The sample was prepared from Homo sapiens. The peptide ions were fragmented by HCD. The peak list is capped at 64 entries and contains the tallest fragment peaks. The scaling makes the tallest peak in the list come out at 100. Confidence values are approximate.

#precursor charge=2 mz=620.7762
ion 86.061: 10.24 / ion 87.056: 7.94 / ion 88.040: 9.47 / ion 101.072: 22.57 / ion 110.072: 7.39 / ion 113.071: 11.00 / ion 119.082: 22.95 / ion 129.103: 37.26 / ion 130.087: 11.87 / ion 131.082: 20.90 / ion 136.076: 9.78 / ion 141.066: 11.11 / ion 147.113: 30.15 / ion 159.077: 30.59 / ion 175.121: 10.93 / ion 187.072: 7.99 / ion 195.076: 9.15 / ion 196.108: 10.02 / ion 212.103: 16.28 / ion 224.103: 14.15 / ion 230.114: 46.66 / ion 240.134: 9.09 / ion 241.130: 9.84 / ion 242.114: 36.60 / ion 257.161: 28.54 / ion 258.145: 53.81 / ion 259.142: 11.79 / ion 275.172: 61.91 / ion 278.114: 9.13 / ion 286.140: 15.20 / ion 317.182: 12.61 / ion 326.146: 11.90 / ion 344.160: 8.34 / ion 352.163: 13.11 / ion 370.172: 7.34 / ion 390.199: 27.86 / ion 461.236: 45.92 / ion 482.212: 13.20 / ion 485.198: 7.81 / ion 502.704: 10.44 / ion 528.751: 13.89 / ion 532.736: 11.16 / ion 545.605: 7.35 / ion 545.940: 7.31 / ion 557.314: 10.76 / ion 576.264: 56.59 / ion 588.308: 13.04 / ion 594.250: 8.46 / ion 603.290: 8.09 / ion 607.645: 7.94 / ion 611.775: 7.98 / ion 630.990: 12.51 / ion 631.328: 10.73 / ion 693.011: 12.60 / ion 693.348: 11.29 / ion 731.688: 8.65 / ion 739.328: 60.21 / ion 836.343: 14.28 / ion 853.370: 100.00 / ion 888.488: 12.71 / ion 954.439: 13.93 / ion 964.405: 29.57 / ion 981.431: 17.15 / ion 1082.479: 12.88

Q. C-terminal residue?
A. Lysine (K)

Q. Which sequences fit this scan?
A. GTTQNYDADQK
P(correct): 0.99

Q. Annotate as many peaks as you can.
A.
m/z 87.056: Imm-N
m/z 88.040: Imm-D
m/z 101.072: Imm-Q
m/z 129.103: y1-18
m/z 130.087: y1-17
m/z 131.082: a2
m/z 136.076: Imm-Y
m/z 141.066: b2-18
m/z 147.113: y1
m/z 159.077: b2
m/z 187.072: internal DA
m/z 212.103: internal TQ-18
m/z 230.114: internal TQ
m/z 242.114: b3-18
m/z 257.161: y2-18
m/z 258.145: y2-17
m/z 275.172: y2
m/z 278.114: internal NY
m/z 326.146: internal TQN-18
m/z 344.160: internal TQN
m/z 390.199: y3
m/z 461.236: y4
m/z 482.212: y8-18^2
m/z 485.198: b5-17
m/z 532.736: y9-18^2
m/z 576.264: y5
m/z 611.775: precursor-18^2
m/z 739.328: y6
m/z 836.343: y7-17
m/z 853.370: y7
m/z 964.405: y8-17
m/z 981.431: y8
m/z 1082.479: y9

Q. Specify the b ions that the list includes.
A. b2.

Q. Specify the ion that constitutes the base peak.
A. m/z 853.370: y7, the last 7 residues (NYDADQK), charge 1+.

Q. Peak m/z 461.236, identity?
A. At m/z 461.236 the ion is y4, which denotes the last 4 residues (ADQK), charge 1+.